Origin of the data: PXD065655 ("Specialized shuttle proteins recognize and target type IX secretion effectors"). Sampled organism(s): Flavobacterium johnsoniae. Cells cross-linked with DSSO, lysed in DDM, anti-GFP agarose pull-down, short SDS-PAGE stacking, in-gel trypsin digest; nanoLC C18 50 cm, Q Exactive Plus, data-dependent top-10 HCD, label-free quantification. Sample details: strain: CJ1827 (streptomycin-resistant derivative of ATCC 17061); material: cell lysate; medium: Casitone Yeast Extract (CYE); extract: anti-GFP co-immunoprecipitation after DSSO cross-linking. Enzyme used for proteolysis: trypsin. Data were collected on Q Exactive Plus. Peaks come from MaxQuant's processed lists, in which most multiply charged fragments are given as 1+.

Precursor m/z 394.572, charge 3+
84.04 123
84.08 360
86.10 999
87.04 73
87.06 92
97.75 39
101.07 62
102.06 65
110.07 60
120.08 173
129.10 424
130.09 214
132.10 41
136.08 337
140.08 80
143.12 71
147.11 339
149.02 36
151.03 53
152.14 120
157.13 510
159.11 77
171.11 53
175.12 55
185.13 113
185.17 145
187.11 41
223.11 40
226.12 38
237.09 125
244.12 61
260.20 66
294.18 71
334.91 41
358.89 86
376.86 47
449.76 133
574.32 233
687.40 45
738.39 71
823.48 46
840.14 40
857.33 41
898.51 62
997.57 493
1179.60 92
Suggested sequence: AIVAERPQGIK
Posterior probability: 0.99
Molecular formula: C52H92N16O15; Calculated monoisotopic mass: 1180.6928 Da; Share of listed intensity explained: 64%; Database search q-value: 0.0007; Protein: Candidate beta-D-/alpha-L-glycosidase Glycoside hydrolase family 43 (Fjoh_3109, A5FFA0); Neutral mass: 1180.694 Da; Order taken from the database: A1-I2, A4-Q8
Marked peaks:
y1: 147.11
y2: 260.20
y3(2+): 159.11
y8: 898.51
y8(2+): 449.76
y9: 997.57
b2: 185.13
y1-H2O: 129.10
y1-NH3: 130.09
a2: 157.13
internal VA-CO: 143.12
internal VA: 171.11
internal PQ: 226.12
imm(E-H2O): 84.04
imm(K-NH3): 84.08
imm(L/I): 86.10
imm(Q): 101.07
imm(E): 102.06